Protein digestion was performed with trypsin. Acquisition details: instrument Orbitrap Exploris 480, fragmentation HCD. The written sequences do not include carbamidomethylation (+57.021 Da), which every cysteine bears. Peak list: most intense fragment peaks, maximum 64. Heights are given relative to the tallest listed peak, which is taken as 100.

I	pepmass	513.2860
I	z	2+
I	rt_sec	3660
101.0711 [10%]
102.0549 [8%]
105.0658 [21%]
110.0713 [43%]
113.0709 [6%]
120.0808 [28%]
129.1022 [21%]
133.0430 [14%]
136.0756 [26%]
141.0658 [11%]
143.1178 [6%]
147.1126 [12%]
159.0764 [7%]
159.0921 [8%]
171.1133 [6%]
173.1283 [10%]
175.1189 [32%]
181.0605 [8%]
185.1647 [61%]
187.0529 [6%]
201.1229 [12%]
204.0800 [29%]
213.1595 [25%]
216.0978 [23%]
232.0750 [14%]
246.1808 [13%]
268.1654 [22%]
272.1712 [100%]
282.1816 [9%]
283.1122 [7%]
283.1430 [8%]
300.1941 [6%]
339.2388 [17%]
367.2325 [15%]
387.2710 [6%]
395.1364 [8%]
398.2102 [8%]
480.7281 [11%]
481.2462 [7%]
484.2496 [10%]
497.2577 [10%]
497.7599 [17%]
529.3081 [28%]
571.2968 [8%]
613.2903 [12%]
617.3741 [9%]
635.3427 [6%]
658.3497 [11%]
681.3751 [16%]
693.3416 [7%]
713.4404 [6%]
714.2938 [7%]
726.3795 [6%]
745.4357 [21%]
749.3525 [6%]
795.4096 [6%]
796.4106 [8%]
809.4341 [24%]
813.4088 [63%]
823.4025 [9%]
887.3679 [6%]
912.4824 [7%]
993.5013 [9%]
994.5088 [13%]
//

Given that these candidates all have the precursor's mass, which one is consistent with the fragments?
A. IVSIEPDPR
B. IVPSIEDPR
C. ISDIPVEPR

A, that is, IVSIEPDPR. Matched b and y ions: 9 for A, 5 for B and 4 for C.

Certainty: firm
Assigned peaks: 272.1712 (y2); 813.4088 (y7); 185.1647 (a2); 175.1189 (y1); 213.1595 (b2); 613.2903 (y5); 484.2496 (y4); 282.1816 (b3-H2O); 102.0549 (imm. E); 398.2102 (y7-H2O 2+); 912.4824 (y8); 726.3795 (y6); 795.4096 (y7-H2O); 300.1941 (b3)